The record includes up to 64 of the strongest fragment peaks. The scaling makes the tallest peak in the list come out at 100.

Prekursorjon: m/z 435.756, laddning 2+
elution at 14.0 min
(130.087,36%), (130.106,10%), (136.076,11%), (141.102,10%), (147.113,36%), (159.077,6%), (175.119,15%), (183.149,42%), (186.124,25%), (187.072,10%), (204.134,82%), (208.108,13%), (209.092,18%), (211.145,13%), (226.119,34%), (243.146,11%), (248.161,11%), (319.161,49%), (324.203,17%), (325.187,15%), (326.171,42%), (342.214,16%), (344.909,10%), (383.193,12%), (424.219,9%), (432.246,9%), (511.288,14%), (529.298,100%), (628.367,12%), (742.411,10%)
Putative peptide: KNVPIDGK
Match confidence: high
PTMs: none
Molecular formula: C38H67N11O12
Calculated mass: 869.4971 Da
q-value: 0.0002
Protein: Complement component C8 beta chain (C8B, A0A3Q2LBD1)
Residues: 540-547
Taxon: Equus caballus
Peak identities: y1-NH3 at 130.087; y1 at 147.113; internal PI-CO at 183.149; y2-H2O at 186.124; y2 at 204.134; internal PI at 211.145; b2-NH3 at 226.119; b2 at 243.146; y3 at 319.161; b3-H2O at 324.203; b3-NH3 at 325.187; internal PID at 326.171; b3 at 342.214; internal PIDG at 383.193; y4 at 432.246; y5-H2O at 511.288; y5 at 529.298; y6 at 628.367; y7 at 742.411

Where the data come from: Sample: Equus caballus. The sample: material: synovial fluid; health: osteochondrosis; extract: ProteoMiner low-abundance protein enrichment, on-bead tryptic digest. The enzyme used for digestion was trypsin. MS used: Q Exactive.